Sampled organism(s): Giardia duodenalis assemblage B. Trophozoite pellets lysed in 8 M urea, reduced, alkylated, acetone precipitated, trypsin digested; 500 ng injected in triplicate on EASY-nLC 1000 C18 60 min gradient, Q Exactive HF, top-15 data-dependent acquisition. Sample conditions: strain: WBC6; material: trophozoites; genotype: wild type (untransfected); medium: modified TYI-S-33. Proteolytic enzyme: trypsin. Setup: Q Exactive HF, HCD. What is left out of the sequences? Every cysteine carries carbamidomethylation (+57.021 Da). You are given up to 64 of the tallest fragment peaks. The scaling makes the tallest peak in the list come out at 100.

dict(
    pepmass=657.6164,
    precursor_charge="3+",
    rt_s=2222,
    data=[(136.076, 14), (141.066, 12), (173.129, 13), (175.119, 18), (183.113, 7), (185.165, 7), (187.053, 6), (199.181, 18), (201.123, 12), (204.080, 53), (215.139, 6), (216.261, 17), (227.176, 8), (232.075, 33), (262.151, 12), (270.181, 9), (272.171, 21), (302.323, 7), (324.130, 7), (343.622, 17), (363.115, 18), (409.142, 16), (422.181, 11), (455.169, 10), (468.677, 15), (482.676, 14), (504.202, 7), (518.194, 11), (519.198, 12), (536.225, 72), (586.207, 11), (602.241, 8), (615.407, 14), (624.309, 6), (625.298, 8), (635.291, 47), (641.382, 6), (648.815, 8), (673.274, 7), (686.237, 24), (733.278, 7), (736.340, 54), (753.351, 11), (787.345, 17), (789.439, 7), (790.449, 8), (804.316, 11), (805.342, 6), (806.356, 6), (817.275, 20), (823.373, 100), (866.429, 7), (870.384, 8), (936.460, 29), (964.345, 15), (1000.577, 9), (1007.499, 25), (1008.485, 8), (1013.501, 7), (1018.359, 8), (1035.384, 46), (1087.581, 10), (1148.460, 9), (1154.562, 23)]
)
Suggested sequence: CAMADHMFALSTVNCSR (confidence 99%)
Modified residues: only the fixed ones
Calculated mass: 1969.8267 Da
Error: +0.3 ppm
Matched intensity: 69%
Cleavages seen: 13 of 16
Taxon: Giardia duodenalis
Neutral mass: 1969.827 Da
Residues whose order the peaks leave open: C1-A2, A4-H6
Peaks accounted for:
173.129	internal LS-CO
175.119	y1
183.113	internal LS-H2O
201.123	internal LS
204.080	a2
232.075	b2
262.151	y2
324.130	internal ADH
343.622	b6++
363.115	b3
409.142	b7++
422.181	y3
455.169	internal MADH
482.676	b8++
518.194	b9++
519.198	y4-NH3
536.225	y4
635.291	y5
686.237	b6
736.340	y6
817.275	b7
823.373	y7
870.384	y15++
936.460	y8
964.345	b8
1007.499	y9
1035.384	b9
1148.460	b10
1154.562	y10